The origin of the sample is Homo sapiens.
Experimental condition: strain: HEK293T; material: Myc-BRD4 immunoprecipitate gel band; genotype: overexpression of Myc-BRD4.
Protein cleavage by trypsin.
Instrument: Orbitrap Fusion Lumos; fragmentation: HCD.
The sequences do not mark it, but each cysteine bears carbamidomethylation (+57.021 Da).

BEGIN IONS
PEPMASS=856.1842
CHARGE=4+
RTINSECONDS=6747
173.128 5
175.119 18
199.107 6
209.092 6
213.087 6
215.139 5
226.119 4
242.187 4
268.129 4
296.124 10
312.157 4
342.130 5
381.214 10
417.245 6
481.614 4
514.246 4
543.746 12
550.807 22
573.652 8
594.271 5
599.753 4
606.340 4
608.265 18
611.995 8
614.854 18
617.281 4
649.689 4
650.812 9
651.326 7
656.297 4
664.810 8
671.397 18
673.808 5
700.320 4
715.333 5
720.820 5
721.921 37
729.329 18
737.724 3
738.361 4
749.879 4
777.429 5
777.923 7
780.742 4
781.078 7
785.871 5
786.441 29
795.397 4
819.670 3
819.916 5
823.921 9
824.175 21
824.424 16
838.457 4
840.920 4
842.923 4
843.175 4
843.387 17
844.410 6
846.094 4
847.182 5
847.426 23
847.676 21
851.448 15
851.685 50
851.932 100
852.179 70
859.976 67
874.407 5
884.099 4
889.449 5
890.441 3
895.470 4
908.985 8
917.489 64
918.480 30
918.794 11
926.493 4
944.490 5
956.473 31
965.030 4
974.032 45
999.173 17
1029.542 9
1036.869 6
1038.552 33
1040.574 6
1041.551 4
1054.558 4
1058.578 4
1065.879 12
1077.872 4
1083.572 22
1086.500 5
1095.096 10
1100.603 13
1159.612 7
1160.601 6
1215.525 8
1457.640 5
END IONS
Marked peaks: no assignments
Likeliest peptide: no confident match